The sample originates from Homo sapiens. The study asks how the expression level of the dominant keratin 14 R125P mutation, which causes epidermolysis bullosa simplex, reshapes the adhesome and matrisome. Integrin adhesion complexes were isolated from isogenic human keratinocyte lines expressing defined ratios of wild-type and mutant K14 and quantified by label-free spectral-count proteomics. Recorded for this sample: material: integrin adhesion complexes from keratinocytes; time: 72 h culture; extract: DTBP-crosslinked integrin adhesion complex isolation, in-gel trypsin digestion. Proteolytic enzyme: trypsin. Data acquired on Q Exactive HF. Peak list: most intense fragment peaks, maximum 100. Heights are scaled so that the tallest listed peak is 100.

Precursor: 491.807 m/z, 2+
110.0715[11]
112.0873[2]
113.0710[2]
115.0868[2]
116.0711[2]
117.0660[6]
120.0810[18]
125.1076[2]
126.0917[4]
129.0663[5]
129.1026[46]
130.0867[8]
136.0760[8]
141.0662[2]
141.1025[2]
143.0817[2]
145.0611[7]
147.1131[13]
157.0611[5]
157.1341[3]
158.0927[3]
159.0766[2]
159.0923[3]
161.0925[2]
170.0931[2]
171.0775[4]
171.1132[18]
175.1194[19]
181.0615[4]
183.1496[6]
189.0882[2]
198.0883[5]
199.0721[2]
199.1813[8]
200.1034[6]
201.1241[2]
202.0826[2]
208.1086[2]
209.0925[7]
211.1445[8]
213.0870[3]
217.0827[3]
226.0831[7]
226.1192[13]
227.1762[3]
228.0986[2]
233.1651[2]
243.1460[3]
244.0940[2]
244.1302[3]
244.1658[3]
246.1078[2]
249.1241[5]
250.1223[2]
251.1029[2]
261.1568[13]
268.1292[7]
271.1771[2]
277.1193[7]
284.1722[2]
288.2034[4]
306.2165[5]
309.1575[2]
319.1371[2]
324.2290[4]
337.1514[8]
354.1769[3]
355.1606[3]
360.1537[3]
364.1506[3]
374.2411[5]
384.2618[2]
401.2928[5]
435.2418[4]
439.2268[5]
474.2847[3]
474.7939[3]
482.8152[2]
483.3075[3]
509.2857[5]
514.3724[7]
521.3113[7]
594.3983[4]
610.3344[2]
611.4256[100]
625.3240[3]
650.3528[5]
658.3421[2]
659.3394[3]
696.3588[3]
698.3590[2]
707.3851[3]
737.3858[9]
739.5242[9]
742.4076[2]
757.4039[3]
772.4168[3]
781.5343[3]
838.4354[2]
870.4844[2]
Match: (+42.01)-SNKPIILR
Probability correct: 0.90
Molecular formula: C44H79N13O12
Monoisotopic mass: 981.5971 Da
Matched intensity: 33%
Bonds covered: 6 of 7
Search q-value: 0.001
Source protein: Desmoplakin (DSP, P15924)
Location: 457-464
Protein's organism: Homo sapiens
Stretches of unproven order: S1-N2
Interpreted peaks:
- immonium R-NH3, 112.09
- y1-NH3, 158.09
- y1, 175.12
- b2-H2O, 226.08
- b4-H2O^2+, 226.12
- b2, 244.09
- y2-NH3, 271.18
- y2, 288.20
- y5^2+, 306.22
- internal PII, 324.23
- b3-H2O, 354.18
- b3-NH3, 355.16
- y3-NH3, 384.26
- y3, 401.29
- y4, 514.37
- y5-NH3, 594.40
- y5, 611.43
- y6, 739.52